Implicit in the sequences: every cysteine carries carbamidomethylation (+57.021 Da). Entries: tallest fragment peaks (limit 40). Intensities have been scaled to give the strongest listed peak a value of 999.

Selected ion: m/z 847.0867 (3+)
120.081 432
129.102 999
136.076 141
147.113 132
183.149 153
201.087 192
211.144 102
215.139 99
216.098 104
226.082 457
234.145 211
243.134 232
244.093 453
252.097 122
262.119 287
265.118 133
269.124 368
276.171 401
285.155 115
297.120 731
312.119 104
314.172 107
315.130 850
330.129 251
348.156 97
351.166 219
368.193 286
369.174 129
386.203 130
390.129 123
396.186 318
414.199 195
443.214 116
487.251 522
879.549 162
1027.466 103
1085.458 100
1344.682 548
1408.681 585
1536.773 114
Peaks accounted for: 147.113 -> y1 | 234.145 -> y2 | 1085.458 -> y9 | 1408.681 -> y12 | 1536.773 -> y13 | 244.093 -> b2 | 315.130 -> b3 | 414.199 -> b4 | 129.102 -> y1-H2O | 1344.682 -> y12-CH4SO | 226.082 -> b2-H2O | 297.120 -> b3-H2O | 396.186 -> b4-H2O | 216.098 -> a2 | 386.203 -> a4 | 183.149 -> int. PI-CO | 201.087 -> int. EA | 211.144 -> int. PI | 215.139 -> int. TL | 243.134 -> int. IE | 276.171 -> int. FK | 285.155 -> int. NAV | 312.119 -> int. EAE-H2O | 314.172 -> int. IEA | 330.129 -> int. EAE | 348.156 -> int. AEF | 443.214 -> int. IEAE | 120.081 -> Imm-F
Call: ENAVIEAEFKPILENCM[Oxidation]STLSK [fairly confident, 90%]
Modifications: oxidation on M17 | Chemical formula: C109H179N27O38S2 | Theoretical neutral mass: 2538.2346 Da | Precursor mass error: +1.5 ppm | Matched intensity: 76% | Bond coverage: 8 of 21 | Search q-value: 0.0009 | Protein: 28S ribosomal protein S27, mitochondrial (LOC118263312, A0A9R0CW00) | Location: 296-317 | Species: Spodoptera frugiperda | Precursor neutral mass: 2538.238 Da | Residues the ladder does not order: E1-N2, I5-F9, P11-L13, E14-L20

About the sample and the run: The study covers Spodoptera frugiperda and Trichoplusia ni. Recorded for this sample: strain: Sf21; material: cells; extract: tryptic peptides, high pH reversed-phase prefractionated; method: MaxQuant Andromeda peak list, HCD FTMS. Digestion: trypsin. These are deconvoluted peaks, so an ion of higher charge, the precursor included, can appear at its 1+ m/z.